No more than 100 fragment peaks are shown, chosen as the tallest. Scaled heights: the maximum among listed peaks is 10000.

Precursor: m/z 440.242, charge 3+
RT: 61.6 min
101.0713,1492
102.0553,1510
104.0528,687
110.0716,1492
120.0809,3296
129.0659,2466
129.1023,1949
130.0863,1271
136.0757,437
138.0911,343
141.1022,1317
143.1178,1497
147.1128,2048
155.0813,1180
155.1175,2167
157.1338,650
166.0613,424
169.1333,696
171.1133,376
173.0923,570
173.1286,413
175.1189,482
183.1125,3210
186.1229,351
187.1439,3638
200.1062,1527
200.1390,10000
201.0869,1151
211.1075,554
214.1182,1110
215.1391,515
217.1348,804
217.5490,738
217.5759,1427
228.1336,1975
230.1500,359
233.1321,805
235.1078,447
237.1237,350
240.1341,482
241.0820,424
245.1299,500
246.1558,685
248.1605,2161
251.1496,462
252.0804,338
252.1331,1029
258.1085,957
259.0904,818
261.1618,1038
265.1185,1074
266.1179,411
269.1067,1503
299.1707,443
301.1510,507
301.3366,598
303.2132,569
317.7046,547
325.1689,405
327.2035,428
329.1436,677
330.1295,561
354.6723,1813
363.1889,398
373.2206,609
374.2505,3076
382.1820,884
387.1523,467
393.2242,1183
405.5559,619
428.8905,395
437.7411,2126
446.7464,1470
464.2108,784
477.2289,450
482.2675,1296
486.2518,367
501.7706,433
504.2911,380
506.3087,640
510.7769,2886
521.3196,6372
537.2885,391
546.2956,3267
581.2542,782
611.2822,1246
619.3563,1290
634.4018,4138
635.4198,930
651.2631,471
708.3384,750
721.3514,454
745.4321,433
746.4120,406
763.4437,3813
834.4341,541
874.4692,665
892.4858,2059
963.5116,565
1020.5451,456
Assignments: {"y1": 147.1128, "y2": 303.2132, "y3": 374.2505, "y4": 521.3196, "y4^2": 261.1618, "y5": 634.4018, "y5^2": 317.7046, "y6": 763.4437, "y7": 892.4858, "y7^2": 446.7464, "y8^2": 482.2675, "y9": 1020.5451, "y9^2": 510.7769, "y10^2": 546.2956, "b2": 228.1336, "b3": 299.1707, "y1-H2O": 129.1023, "y1-NH3": 130.0863, "y4-NH3": 504.2911, "y6-H2O": 745.4321, "y6-NH3": 746.4120, "y6-H2O^2": 373.2206, "y7-H2O": 874.4692, "y7-H2O^2": 437.7411, "y9-H2O^2": 501.7706, "y10-H2O^2": 537.2885, "b2-NH3": 211.1075, "a2": 200.1390, "int AG-CO": 101.0713, "int AG": 129.0659, "int AE-CO": 173.0923, "int AE": 201.0869, "int EE-H2O": 241.0820, "int GAE": 258.1085, "int EE": 259.0904, "int AGAE": 329.1436, "int AEE": 330.1295, "int GAEE": 387.1523, "immonium E": 102.0553, "immonium F": 120.0809}
Candidate sequences:
- NLAGAEELFARK (very strong)
Mods: none
Molecular formula: C58H95N17O18
Calculated mass: 1317.7041 Da
Cleavages seen: 10 of 11
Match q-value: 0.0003
Measured neutral mass: 1317.704 Da

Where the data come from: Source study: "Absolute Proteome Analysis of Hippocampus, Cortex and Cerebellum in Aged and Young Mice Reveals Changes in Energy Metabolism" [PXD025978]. organism=Mus musculus. Experimental condition: strain: C57BL/10J; extract: SDS lysate, MED FASP LysC and trypsin digest. Proteins were digested with trypsin. Which instrument and fragmentation? Q Exactive HF and HCD.